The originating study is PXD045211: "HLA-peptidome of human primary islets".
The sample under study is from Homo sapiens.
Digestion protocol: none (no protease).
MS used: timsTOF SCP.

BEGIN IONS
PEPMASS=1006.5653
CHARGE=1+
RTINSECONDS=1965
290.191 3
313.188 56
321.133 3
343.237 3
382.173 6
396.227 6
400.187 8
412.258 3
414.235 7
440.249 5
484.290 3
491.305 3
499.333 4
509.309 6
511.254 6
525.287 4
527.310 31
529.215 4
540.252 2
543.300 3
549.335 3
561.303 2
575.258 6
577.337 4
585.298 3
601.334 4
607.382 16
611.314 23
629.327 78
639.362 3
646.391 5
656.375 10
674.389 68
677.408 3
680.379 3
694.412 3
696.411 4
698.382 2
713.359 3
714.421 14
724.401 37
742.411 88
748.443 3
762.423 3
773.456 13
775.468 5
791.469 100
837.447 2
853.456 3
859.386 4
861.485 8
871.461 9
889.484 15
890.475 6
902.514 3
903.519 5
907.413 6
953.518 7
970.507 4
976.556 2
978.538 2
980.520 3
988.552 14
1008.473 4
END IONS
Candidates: {"SQPSKTLFV": "99%"}
Theoretical neutral mass: 1005.5495 Da | Mass error: +8.5 ppm | Matched intensity: 76% | Bonds covered: 6 of 8 | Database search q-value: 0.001 | Protein's organism: Homo sapiens | Stretches of unproven order: S1-Q2, K5-T6
Identified fragments:
607.382	y5+
694.412	y6+
791.469	y7+
400.187	b4+
629.327	b6+
742.411	b7+
889.484	b8+
773.456	y7-H2O+
382.173	b4-H2O+
511.254	b5-NH3+
611.314	b6-H2O+
724.401	b7-H2O+
871.461	b8-H2O+
601.334	a6+
714.421	a7+
861.485	a8+
988.552	p-H2O+
313.188	PSK internal
343.237	KTL internal
414.235	PSKT internal
674.389	PSKTLF internal
890.475	b8+ iso1